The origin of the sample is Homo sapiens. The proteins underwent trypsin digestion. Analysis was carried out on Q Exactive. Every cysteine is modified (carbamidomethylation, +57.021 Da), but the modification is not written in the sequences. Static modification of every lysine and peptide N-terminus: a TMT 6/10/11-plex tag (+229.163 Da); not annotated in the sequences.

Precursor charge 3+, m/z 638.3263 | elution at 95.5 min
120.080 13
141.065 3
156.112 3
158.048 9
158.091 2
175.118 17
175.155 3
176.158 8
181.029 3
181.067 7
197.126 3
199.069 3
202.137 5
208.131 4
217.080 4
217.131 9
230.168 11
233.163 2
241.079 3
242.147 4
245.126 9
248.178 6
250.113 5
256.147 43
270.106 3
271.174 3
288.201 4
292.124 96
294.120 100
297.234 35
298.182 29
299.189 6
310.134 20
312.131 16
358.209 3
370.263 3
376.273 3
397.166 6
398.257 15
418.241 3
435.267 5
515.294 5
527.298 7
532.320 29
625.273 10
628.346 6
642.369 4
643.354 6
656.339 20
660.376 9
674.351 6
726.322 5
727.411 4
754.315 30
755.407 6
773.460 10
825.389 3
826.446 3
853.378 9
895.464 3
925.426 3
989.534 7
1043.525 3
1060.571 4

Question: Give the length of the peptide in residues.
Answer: 14 amino acid residues.

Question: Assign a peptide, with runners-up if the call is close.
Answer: S[+79.9663]VEEVASEIQPFLR (prob. 0.99)

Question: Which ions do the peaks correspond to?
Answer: 175.118: y1, 288.201: y2, 435.267: y3, 532.320: y4, 660.376: y5, 773.460: y6, 989.534: y8, 1060.571: y9, 397.166: b1, 625.273: b3, 754.315: b4, 853.378: b5, 158.091: y1-NH3, 271.174: y2-NH3, 418.241: y3-NH3, 515.294: y4-NH3, 643.354: y5-NH3, 398.257: b2-H3PO4, 527.298: b3-H3PO4, 656.339: b4-H3PO4, 755.407: b5-H3PO4, 826.446: b6-H3PO4, 726.322: a4, 825.389: a5, 358.209: internal PFL, 120.080: F immonium, 230.168: whole tag

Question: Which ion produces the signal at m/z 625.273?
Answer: The m/z 625.273 peak is b3, meaning the first 3 residues (SVE), charge 1+.

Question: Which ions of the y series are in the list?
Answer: y1, y2, y3, y4, y5, y6, y8 and y9.